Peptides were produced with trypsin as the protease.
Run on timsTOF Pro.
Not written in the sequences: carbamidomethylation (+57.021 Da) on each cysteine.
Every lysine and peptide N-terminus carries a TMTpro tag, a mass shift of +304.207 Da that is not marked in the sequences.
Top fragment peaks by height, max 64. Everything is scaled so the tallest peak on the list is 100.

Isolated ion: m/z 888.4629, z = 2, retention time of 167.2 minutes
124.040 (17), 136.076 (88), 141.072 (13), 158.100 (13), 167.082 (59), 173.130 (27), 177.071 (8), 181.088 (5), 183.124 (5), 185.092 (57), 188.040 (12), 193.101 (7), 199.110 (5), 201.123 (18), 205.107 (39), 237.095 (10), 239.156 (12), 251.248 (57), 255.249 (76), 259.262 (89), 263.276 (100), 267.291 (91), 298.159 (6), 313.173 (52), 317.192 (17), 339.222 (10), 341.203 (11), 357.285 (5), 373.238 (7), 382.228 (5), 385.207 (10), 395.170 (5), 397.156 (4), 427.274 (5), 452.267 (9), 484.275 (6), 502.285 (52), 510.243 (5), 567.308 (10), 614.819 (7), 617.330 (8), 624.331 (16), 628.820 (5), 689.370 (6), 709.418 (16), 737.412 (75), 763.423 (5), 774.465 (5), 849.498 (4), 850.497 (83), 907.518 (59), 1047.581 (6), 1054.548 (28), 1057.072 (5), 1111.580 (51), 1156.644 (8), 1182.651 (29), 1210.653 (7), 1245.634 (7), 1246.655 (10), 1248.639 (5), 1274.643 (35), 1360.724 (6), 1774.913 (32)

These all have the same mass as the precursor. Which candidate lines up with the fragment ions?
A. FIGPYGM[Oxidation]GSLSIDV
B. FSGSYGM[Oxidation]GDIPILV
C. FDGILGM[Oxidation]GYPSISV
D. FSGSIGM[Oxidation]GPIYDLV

Option C: FDGILGM[Oxidation]GYPSISV.

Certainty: 0.99
Peak identities:
* 136.076 = imm. Y
* 385.207 = internal-PSIS
* 484.275 = y5-18
* 502.285 = y5
* 567.308 = b2
* 624.331 = b3
* 709.418 = a4
* 737.412 = b4
* 850.497 = b5
* 907.518 = b6
* 1047.581 = b8-64
* 1054.548 = b7
* 1111.580 = b8
* 1274.643 = b9